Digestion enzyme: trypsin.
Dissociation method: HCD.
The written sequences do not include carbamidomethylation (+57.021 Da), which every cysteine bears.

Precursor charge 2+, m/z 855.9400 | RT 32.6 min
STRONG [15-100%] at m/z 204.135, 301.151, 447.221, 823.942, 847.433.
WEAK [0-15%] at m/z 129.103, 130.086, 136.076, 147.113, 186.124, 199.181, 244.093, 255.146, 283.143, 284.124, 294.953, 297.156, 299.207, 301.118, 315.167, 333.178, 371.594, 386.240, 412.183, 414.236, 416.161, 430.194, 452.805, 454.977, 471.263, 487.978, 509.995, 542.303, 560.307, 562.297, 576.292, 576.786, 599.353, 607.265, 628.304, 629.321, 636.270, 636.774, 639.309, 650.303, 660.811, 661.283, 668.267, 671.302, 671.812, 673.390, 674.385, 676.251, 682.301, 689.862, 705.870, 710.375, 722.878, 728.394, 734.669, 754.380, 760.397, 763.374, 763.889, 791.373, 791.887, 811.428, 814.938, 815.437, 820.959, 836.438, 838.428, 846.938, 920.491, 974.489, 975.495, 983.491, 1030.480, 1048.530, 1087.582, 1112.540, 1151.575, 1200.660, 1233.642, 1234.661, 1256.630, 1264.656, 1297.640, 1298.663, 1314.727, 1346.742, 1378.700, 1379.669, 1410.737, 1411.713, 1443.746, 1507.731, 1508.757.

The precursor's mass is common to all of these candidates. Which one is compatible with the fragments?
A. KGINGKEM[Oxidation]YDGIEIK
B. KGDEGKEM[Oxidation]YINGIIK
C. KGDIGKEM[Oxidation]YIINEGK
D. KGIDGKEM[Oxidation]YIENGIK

Option C, KGDIGKEM[Oxidation]YIINEGK.

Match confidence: 99%
Explained peaks:
129.103 y1-H2O
130.086 y1-NH3
136.076 Y immonium
147.113 y1
186.124 b2
204.135 y2
244.093 int. NE
283.143 b3-H2O
284.124 b3-NH3
299.207 int. IGK
301.151 b3
315.167 y3-H2O
333.178 y3
386.240 a4
414.236 b4
430.194 y4-NH3
447.221 y4
471.263 b5
542.303 y5-H2O
560.307 y5
576.292 b10++
599.353 b6
673.390 y6
689.862 b12++
705.870 y12++
710.375 b7-H2O
728.394 b7
754.380 b13++
763.374 y13++
791.887 y14++
811.428 b8-CH4SO
823.942 parent-CH4SO++
836.438 y7
846.938 parent-H2O++
847.433 parent-NH3++
974.489 b9-CH4SO
975.495 b9-CH4SO iso1
983.491 y8
1048.530 y9-CH4SO
1087.582 b10-CH4SO
1112.540 y9
1151.575 b10
1200.660 b11-CH4SO
1233.642 y11-CH4SO
1264.656 b11
1297.640 y11
1346.742 y12-CH4SO
1378.700 b12
1410.737 y12
1443.746 b13-CH4SO
1507.731 b13
1508.757 y13-NH3